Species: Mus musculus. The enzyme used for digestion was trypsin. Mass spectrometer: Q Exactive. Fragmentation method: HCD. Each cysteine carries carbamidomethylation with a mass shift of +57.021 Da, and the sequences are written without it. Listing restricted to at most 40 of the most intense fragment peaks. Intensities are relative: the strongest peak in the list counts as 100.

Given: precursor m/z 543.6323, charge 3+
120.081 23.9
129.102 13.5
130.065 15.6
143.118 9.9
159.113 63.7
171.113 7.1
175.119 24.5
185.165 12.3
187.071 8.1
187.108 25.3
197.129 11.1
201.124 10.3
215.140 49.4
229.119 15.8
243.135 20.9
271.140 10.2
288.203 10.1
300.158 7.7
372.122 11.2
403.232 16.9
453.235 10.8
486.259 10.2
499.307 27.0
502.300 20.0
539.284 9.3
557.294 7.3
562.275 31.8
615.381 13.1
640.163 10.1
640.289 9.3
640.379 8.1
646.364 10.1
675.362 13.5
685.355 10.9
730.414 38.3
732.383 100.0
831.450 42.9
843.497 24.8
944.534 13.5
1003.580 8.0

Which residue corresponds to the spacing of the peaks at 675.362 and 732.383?
The gap amounts to 57.021; the matching residue is glycine (G) at residue mass 57.021.

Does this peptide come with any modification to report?
Modifications to report: none.

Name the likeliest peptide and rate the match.
SVLDAAQIVGLNCLR, very high

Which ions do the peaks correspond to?
732.38 (y6), 159.11 (a2), 831.45 (y7), 562.28 (y4), 187.11 (b2), 175.12 (y1), 229.12 (int(LD)), 675.36 (y5), 944.53 (y8), 685.36 (b7), 201.12 (int(LD-CO)), 486.26 (b5), 271.14 (int(AAQ)), 288.20 (y2), 143.12 (int(GL-CO)), 539.28 (b6-H2O), 187.07 (int(DA)), 300.16 (int(LDA)), 557.29 (b6), 171.11 (int(GL))

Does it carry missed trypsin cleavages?
None present.

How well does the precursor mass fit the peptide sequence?
The mass error is +2.1 ppm, as the calculated m/z is 543.6311.